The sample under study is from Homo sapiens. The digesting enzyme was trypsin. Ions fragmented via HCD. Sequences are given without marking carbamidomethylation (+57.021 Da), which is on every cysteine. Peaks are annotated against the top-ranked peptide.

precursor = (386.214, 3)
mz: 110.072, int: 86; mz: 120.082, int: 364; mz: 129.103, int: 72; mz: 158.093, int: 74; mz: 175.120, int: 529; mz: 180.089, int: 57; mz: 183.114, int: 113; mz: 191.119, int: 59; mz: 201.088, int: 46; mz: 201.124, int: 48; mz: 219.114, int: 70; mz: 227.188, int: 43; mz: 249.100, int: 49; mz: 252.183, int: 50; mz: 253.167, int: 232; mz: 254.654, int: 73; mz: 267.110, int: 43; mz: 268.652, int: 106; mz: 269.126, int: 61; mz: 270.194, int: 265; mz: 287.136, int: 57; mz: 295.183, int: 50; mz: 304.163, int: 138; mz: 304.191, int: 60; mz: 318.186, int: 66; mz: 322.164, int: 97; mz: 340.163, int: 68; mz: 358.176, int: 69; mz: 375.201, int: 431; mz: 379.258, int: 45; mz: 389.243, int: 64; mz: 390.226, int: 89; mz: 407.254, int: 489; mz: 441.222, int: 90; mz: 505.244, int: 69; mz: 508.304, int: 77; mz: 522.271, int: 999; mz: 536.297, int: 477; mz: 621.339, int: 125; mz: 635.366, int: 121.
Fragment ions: y1+ +R (175.120) | y2+ +E (304.163) | y3+ +A (375.201) | y4+ +F (522.271) | y5+ +V (621.339) | b2+ +IR (270.194) | b3+ +H (407.254) | b4+ +Q(+0.98) (536.297) | b4++ (268.652) | b5+ +V (635.366) | b5++ (318.186) | y1-NH3+ (158.093) | y2-NH3+ (287.136) | y3-NH3+ (358.176) | y4-NH3+ (505.244) | b2-H2O+ (252.183) | b2-NH3+ (253.167) | b3-H2O+ (389.243) | b3-NH3+ (390.226) | a3+ (379.258) | a4+ (508.304) | internal FA-CO (191.119) | internal AE (201.088) | internal FA (219.114) | internal HQ(+0.98) (267.110) | immonium H (110.072) | immonium F (120.082)
Rank 1: IRHQ(+0.98)VFAER, high, 99%
PTMs: deamidation on Q4 | Calculated monoisotopic mass: 1155.6149 Da | Explained intensity: 86% | Cleavages seen: 7 of 8 | From protein: Endonuclease/exonuclease/phosphatase family domain-containing protein 1 (EEPD1, Q7L9B9) | Species: Homo sapiens | Measured neutral mass: 1155.620 Da | Residues the ladder does not order: I1-R2